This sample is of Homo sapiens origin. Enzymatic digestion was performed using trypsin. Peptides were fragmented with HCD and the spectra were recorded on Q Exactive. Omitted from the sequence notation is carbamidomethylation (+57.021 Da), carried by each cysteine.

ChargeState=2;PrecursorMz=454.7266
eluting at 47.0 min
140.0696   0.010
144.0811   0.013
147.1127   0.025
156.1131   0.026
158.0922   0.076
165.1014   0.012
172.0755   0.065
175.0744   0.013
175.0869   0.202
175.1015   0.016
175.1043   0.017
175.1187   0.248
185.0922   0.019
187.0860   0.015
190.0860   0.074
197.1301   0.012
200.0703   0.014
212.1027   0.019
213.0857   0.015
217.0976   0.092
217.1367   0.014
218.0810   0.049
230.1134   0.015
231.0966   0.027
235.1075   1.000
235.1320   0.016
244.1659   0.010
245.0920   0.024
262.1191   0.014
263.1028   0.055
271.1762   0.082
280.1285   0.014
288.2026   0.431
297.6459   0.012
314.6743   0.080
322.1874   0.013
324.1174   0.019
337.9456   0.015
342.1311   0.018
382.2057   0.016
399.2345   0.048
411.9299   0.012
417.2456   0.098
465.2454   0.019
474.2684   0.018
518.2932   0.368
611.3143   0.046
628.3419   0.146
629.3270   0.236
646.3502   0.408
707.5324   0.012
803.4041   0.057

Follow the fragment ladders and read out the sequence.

Precursor neutral mass is 907.439 Da (m/z 454.7266, charge state 2+).

Take water plus a proton (19.018) as the start and read the y series from the C-terminus:
y1 175.1187: +156.1009 = R
y2 288.2026: +113.0839 = L/I
y3 417.2456: +129.0430 = E
y4 518.2932: +101.0476 = T
y5 646.3502: +128.0570 = Q
How far from the last y ion to MH+? 262.10 = a gap (could be D + F, or M + M, in either order)

What the steps support is [262.10 Da]QTELR; they leave the rest open. I and L are not distinguished.

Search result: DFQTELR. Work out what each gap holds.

DF weighs 262.095, for the gap of 262.10.
Whole peptide: calculated 907.440 Da, measured 907.439.

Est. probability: 99%
Marked peaks: {"175.1187": "y1", "288.2026": "y2", "417.2456": "y3", "518.2932": "y4", "646.3502": "y5", "263.1028": "b2", "158.0922": "y1-NH3", "271.1762": "y2-NH3", "399.2345": "y3-H2O", "628.3419": "y5-H2O", "629.3270": "y5-NH3", "314.6743": "y5-H2O(2+)", "245.0920": "b2-H2O", "235.1075": "a2", "212.1027": "internal QT-H2O", "213.0857": "internal TE-H2O", "230.1134": "internal QT", "231.0966": "internal TE"}